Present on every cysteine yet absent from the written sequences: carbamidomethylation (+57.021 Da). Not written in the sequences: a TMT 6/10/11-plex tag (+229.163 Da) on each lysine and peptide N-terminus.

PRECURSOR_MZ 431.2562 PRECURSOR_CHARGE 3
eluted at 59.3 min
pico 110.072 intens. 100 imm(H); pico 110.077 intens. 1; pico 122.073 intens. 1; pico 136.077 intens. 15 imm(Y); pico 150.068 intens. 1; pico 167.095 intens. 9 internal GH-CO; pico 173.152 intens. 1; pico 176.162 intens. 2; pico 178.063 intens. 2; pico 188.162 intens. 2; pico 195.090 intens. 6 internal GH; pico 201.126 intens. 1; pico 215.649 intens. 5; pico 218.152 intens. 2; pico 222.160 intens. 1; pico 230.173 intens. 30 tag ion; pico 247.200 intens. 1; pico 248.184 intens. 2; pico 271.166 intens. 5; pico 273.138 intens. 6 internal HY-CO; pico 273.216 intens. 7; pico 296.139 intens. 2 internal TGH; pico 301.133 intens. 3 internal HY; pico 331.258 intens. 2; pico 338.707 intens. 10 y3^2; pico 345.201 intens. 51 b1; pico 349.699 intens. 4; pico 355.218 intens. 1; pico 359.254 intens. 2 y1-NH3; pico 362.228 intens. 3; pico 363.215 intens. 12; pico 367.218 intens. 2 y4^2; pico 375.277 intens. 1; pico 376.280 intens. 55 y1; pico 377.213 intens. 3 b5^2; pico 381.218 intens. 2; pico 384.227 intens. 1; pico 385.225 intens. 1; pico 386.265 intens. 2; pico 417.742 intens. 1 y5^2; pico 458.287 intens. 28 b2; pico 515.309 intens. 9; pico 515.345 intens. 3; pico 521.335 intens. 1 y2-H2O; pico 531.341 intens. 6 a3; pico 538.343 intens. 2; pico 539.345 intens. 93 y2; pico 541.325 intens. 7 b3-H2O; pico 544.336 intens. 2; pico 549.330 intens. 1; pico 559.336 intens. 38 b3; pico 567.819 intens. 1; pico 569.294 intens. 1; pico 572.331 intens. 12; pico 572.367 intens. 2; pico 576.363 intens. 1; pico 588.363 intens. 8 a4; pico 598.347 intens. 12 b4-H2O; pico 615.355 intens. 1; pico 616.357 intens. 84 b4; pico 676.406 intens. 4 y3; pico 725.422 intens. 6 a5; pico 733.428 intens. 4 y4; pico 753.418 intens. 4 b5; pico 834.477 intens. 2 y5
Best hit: DITGHYK (prob. 0.99)
Error: +10.0 ppm | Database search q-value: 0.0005 | Source protein: ATP-dependent DNA helicase RecG (Dhaf_3834, B8FS62) | Protein positions: 59-65 | Organism: Desulfitobacterium hafniense | Measured neutral mass: 1290.747 Da

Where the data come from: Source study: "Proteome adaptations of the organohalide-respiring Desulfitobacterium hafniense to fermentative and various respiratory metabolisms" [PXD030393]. The sample was taken from Desulfitobacterium hafniense DCB-2. The sample: strain: DCB-2; material: cells; extract: OFF-Gel peptide fraction; fraction: 09. Cleavage enzyme: trypsin. MS2 spectra: HCD, acquired on Orbitrap Fusion Lumos.